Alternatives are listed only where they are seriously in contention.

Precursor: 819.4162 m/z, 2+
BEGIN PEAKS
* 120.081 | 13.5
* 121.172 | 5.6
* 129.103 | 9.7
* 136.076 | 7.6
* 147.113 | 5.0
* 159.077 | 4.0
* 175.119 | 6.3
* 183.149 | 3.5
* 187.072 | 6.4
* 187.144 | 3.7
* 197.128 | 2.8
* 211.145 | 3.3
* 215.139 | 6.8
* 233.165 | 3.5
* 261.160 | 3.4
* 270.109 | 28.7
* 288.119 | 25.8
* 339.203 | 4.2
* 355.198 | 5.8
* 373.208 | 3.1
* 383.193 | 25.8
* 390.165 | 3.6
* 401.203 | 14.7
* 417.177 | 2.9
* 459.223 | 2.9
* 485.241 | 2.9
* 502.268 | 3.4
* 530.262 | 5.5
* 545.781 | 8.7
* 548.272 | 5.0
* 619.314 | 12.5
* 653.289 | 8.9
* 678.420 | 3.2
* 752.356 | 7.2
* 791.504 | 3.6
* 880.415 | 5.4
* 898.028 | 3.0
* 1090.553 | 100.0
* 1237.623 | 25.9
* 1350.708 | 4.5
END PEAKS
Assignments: 120.08 [imm(F)] | 159.08 [a2] | 183.15 [internal PL-CO] | 187.07 [b2] | 187.14 [internal TL-CO] | 197.13 [internal TL-H2O] | 211.15 [internal PL] | 215.14 [internal TL] | 233.17 [internal LF-CO] | 261.16 [internal LF] | 270.11 [b3-H2O] | 288.12 [b3] | 339.20 [internal PLQ] | 373.21 [a4] | 383.19 [b4-H2O] | 401.20 [b4] | 530.26 [b5-H2O] | 545.78 [y9^2] | 548.27 [b5] | 619.31 [y10^2] | 653.29 [y5] | 752.36 [y6] | 880.42 [y7] | 1090.55 [y9] | 1237.62 [y10] | 1350.71 [y11]
Matches:
#1 DATLFPLQVSFERD	0.90
Modifications: none
Formula: C74H112N18O24
Calculated mass: 1636.8097 Da
Matched intensity: 84%
Cleavages seen: 7 of 13
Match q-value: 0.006
Specificity: one end was not made by the enzyme
Residues the ladder does not order: D1-A2, P6-L7, S10-D14

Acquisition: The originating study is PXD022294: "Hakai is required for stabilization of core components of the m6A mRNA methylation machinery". The sample was sourced from Drosophila melanogaster. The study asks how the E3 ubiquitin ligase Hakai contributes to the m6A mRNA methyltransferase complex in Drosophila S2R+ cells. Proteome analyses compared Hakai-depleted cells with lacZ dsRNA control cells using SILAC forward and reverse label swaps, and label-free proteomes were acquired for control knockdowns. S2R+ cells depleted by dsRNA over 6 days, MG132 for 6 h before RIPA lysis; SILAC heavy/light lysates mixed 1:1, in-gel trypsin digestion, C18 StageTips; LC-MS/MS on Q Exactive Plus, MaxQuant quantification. Digestion of the proteins employed trypsin. MS/MS on Q Exactive Plus, fragmentation by HCD.